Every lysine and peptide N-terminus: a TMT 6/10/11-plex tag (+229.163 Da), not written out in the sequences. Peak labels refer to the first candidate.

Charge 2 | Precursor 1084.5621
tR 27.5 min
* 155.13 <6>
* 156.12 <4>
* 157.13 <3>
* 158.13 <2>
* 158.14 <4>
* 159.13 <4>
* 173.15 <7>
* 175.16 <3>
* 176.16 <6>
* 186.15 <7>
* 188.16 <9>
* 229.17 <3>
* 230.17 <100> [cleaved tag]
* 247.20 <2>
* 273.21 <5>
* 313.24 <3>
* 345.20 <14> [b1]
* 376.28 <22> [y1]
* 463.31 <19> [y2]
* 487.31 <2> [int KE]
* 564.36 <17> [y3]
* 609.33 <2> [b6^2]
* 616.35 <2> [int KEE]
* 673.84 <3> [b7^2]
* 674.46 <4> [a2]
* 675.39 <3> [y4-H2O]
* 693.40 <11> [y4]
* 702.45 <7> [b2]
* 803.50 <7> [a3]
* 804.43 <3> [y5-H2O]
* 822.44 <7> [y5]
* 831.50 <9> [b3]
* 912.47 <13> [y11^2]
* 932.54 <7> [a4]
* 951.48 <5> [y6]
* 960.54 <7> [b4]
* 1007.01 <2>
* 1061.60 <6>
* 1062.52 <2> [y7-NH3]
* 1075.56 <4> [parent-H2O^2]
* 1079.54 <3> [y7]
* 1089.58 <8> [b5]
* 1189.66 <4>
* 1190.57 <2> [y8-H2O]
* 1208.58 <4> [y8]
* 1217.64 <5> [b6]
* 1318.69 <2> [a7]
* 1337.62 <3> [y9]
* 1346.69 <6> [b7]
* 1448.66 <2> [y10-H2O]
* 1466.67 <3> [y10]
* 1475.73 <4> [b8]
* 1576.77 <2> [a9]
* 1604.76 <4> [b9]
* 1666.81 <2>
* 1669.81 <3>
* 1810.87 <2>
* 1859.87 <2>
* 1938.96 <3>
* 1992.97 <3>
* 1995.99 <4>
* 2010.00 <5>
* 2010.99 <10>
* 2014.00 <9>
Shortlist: {"DKEEEQEEETSK": 0.99}
PTMs: only the fixed ones
Elemental formula: C82[13C]12H153N18[15N]3O36
Mass error: -0.2 ppm
Explained intensity: 72%
Bonds covered: 11 of 11
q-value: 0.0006
Neutral mass: 2167.110 Da
Residues whose order the peaks leave open: none

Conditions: The origin of the sample is Lathyrus oleraceus subsp. oleraceus. Conditions of this sample: material: seed protein isolate. The enzyme used for digestion was trypsin. Precursors were fragmented using HCD; instrument: Q Exactive.